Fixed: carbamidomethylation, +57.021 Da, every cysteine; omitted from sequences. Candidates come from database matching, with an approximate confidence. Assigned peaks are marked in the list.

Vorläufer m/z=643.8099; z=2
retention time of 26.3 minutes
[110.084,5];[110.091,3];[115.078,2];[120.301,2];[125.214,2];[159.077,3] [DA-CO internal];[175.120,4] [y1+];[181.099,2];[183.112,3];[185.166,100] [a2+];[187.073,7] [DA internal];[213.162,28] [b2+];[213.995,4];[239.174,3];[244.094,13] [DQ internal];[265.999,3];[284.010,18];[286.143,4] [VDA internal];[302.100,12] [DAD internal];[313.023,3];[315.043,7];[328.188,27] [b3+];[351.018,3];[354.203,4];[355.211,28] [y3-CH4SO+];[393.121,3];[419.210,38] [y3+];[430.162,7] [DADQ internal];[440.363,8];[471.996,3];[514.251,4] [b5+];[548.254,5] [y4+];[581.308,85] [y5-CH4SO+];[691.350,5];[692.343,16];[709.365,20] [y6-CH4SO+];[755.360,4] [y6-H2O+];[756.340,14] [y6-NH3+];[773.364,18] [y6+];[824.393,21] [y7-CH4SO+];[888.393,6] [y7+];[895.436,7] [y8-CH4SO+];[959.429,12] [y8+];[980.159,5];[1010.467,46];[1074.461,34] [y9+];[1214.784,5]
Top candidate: LVDADQPEPM(ox)R 99%
Formula: C53H87N15O20S
Calculated monoisotopic mass: 1285.5973 Da
Matched intensity: 76%
Bond coverage: 7 of 10
Protein: Breast carcinoma-amplified sequence 4 (BCAS4, Q8TDM0)
Position in protein: 33-43

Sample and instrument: The sample was sourced from Homo sapiens. Ion dissociation was performed by HCD.